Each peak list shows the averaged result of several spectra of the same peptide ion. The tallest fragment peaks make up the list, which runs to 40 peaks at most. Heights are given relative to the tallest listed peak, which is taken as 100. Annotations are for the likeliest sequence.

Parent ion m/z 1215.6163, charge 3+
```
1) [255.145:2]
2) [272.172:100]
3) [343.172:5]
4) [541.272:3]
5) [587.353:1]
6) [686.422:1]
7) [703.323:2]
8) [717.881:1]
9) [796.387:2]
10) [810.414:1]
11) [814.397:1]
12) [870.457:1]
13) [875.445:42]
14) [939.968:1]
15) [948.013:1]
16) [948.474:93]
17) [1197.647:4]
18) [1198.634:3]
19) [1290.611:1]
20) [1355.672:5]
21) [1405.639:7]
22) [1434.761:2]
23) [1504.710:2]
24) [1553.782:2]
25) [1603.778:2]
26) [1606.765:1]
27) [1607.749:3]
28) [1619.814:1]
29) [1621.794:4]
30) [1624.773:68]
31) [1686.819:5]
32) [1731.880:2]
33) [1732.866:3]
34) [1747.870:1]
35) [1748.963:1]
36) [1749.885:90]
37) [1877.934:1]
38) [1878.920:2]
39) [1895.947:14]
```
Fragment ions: 948.47: b15++, 1749.89: y15+, 1624.77: b13-H2O+, 875.45: y15++, 1895.95: b15+, 541.27: b9-NH3++, 1732.87: y15-NH3+, 1878.92: b15-NH3+, 1731.88: y15-H2O+, 1434.76: y13+, 939.97: b15-NH3++, 717.88: y13++, 1877.93: b15-H2O+
Top hit: TQQIEELQKEWTQPRWEGITRPYSAEDVVK (prob. 60%)

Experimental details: Sample: Escherichia coli. Fragment ions were generated by HCD.